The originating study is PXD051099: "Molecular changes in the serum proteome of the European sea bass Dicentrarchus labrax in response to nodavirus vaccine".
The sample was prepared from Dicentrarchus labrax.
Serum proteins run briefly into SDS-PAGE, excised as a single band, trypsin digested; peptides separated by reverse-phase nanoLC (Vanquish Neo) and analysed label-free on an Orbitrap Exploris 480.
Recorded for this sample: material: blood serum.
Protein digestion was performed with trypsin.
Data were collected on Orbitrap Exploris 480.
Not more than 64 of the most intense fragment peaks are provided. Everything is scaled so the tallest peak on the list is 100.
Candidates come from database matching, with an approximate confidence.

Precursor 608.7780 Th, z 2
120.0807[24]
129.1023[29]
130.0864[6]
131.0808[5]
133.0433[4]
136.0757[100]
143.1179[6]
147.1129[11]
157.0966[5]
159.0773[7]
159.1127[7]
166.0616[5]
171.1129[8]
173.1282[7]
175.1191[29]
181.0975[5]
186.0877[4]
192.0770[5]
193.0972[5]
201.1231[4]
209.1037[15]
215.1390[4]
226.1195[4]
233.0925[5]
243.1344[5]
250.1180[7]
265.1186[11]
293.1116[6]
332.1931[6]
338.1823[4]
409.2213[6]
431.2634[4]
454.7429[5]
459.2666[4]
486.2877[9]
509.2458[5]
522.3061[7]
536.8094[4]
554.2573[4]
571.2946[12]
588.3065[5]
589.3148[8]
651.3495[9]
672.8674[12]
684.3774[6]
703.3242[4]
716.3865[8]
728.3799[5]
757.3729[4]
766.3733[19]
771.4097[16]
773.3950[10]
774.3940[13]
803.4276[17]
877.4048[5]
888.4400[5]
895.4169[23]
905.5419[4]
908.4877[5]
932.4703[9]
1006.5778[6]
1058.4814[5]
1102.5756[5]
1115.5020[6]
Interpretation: TGYEN(deam)ELAYR
Confidence: secure
PTMs: deamidation on N5 | Elemental formula: C53H77N13O20 | Error: +0.5 ppm | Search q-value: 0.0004 | Protein: Complement C3 (LOC127354389, A0A8C4HN87) | Protein positions: 1035-1044 | Order taken from the database: none
Peak labels: 131.0808: a2; 136.0757: immonium Y; 159.0773: b2; 175.1191: y1; 338.1823: y2; 409.2213: y3; 522.3061: y4; 651.3495: y5; 766.3733: y6; 877.4048: y7-H2O; 895.4169: y7; 1058.4814: y8; 1115.5020: y9